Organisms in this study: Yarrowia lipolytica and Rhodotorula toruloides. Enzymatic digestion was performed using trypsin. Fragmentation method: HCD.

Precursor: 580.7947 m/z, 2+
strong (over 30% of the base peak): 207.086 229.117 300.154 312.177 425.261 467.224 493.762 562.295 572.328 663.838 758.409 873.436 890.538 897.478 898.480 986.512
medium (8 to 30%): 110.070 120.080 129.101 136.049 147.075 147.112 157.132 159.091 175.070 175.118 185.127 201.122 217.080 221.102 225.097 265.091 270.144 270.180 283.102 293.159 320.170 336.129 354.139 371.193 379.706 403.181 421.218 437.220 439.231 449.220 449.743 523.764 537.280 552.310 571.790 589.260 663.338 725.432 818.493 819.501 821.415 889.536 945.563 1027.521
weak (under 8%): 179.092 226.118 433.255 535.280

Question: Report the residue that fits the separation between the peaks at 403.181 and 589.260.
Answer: The match is tryptophan (W): gap 186.079, residue mass 186.079.

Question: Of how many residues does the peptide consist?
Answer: Residues: 9.

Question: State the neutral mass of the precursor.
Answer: Evaluating 2 × (m/z − 1.00728) gives 1159.575 Da.

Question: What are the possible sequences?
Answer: SSLDWFIHR [0.99]

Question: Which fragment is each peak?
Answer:
y1: 175.118
y2: 312.177
y3: 425.261
y4: 572.328
y5: 758.409
y5^2+: 379.706
y6: 873.436
y6^2+: 437.220
y7: 986.512
y7^2+: 493.762
y8^2+: 537.280
b2: 175.070
b4: 403.181
b5: 589.260
y5-NH3^2+: 371.193
b3-H2O: 270.144
a2: 147.075
prec-H2O^2+: 571.790
SL internal: 201.122
LD internal: 229.117
immonium H: 110.070
immonium F: 120.080
immonium W: 159.091